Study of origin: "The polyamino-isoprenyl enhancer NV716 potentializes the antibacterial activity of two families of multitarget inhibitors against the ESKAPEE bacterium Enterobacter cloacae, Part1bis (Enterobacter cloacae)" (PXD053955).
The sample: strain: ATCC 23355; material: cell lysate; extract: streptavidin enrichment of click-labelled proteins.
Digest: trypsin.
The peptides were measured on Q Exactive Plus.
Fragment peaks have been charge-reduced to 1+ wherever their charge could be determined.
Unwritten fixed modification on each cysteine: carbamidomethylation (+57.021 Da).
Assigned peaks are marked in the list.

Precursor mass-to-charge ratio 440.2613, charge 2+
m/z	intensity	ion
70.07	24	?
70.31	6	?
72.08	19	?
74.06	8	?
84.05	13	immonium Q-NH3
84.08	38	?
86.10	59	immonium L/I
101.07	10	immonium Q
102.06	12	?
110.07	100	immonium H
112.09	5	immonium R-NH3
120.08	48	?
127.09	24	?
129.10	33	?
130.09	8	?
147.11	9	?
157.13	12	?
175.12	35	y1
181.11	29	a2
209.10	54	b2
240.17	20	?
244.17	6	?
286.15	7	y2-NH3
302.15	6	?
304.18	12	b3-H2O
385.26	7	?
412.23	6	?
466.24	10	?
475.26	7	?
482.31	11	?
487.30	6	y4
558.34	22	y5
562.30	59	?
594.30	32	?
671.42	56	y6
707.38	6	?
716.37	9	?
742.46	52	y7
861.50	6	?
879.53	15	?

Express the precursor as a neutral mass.
The neutral mass is 878.508 Da, from (m/z − 1.00728) × 2.

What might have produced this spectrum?
HALALAQR [almost certain]

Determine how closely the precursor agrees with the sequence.
The theoretical m/z is 440.2616, which gives an error of -0.7 ppm.